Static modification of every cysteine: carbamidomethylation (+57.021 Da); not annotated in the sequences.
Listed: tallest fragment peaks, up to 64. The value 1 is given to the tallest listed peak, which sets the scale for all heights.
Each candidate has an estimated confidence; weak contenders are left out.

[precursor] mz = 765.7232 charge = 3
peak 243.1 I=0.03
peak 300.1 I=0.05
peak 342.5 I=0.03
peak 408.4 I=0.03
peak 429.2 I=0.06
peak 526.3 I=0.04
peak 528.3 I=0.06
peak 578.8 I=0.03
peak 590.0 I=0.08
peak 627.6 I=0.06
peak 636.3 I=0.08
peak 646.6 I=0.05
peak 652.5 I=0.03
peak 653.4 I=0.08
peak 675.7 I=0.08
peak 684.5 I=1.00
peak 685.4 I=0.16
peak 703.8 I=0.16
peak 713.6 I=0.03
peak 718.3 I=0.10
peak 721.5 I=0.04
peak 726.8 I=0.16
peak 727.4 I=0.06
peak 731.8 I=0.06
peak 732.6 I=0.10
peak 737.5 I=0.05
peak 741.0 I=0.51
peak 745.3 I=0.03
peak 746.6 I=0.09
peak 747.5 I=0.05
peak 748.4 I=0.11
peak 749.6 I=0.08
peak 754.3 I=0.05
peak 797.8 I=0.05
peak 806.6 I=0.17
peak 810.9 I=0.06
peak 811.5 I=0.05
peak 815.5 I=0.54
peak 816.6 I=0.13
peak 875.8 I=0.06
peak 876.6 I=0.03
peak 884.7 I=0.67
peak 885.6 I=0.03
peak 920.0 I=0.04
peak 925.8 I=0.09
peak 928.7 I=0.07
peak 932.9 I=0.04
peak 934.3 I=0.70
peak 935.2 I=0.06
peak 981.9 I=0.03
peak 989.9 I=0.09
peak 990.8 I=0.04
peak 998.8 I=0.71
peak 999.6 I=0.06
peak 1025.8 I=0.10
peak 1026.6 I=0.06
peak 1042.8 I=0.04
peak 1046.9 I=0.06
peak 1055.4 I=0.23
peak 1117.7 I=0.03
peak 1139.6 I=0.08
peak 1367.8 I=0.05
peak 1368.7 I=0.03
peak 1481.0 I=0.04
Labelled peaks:
  684.5 y6
  815.5 y7 +M
  408.4 y7^2+
  928.7 y8 +I
  746.6 y13^2+
  810.9 y14^2+ +E
  884.7 y15^2+ +F
  934.3 y16^2+ +V
  998.8 y17^2+ +E
  1055.4 y18^2+ +L
  300.1 b3 +DAL
  429.2 b4 +E
  528.3 b5 +V
  1139.6 b10
  1367.8 b12 +NN
  741.0 b13^2+ +I
  806.6 b14^2+ +M
  1025.8 b18^2+
  989.9 y17-H2O^2+ or y17-NH3^2+
  685.4 y6 M+1
  816.6 y7 M+1
  1368.7 b12 M+1
Sequence: DALEVFEEAINNIMPVLEVK with a sodium ion in place of a proton (+21.982 Da) (unlocalised) (90%)
Organism: Staphylococcus aureus

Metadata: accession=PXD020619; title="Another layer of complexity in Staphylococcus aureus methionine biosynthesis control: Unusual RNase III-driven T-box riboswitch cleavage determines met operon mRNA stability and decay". The sample is from Staphylococcus aureus subsp. aureus str. Newman. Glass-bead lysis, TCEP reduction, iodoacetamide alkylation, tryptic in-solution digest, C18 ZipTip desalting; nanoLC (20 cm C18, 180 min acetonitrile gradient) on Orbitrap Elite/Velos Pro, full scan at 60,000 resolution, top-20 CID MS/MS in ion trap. Digestion enzyme: trypsin. Frag. method: CID. Expect fragment mass errors of up to 0.5 m/z.